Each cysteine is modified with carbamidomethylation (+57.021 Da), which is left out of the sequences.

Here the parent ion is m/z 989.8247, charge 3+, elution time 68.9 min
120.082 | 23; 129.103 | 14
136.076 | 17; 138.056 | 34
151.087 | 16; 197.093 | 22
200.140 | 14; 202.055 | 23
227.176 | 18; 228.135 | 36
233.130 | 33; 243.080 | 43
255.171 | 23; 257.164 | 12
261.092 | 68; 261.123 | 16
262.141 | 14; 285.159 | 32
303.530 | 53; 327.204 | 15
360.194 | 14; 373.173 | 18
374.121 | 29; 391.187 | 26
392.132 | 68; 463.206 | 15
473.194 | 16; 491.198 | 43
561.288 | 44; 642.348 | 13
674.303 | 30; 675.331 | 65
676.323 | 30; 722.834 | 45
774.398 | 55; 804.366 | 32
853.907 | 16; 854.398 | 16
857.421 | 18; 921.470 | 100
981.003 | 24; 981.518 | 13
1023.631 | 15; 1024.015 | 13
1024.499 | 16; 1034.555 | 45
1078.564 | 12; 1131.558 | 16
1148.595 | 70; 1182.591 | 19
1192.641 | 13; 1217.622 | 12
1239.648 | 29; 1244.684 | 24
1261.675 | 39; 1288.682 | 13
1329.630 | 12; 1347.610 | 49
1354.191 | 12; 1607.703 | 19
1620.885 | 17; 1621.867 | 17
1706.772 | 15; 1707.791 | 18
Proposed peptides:
  [+42.0106]-AM[+15.9949]MVLNYLHTDPYVINLFVNGIEDK - 0.35
  something else - 0.65
Measured neutral mass: 2966.452 Da
Peak assignments: 262.14 -> y2 | 391.19 -> y3 | 561.29 -> y5 | 675.33 -> y6 | 774.40 -> y7 | 921.47 -> y8 | 1034.56 -> y9 | 1148.60 -> y10 | 1261.68 -> y11 | 1620.89 -> y14 | 1182.59 -> y20²⁺ | 1288.68 -> y22²⁺ | 1354.19 -> y23²⁺ | 261.09 -> b2 | 392.13 -> b3 | 491.20 -> b4 | 1347.61 -> b11 | 674.30 -> b11²⁺ | 722.83 -> b12²⁺ | 1607.70 -> b13 | 804.37 -> b13²⁺ | 1706.77 -> b14 | 853.91 -> b14²⁺ | 1024.02 -> b17²⁺ | 129.10 -> y1-H2O | 373.17 -> y3-H2O | 1131.56 -> y10-NH3 | 197.09 -> b2-CH4SO | 243.08 -> b2-H2O | 374.12 -> b3-H2O | 473.19 -> b4-H2O | 463.21 -> a4 | 200.14 -> LN-CO internal | 228.14 -> LN internal | 233.13 -> PY-CO internal | 261.12 -> PY internal | 327.20 -> VLN internal | 360.19 -> PYV internal | 120.08 -> immonium F | 136.08 -> immonium Y

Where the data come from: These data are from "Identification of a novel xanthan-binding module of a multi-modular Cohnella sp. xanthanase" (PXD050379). Sample species: Cohnella sp. Sample details: strain: 56 VKM B-36720; genome: JAZDQE000000000; material: culture supernatant (secretome); extract: in-gel tryptic digest. Proteins were digested with trypsin. The fragmentation method was HCD, and the measurements were made on Q Exactive HF.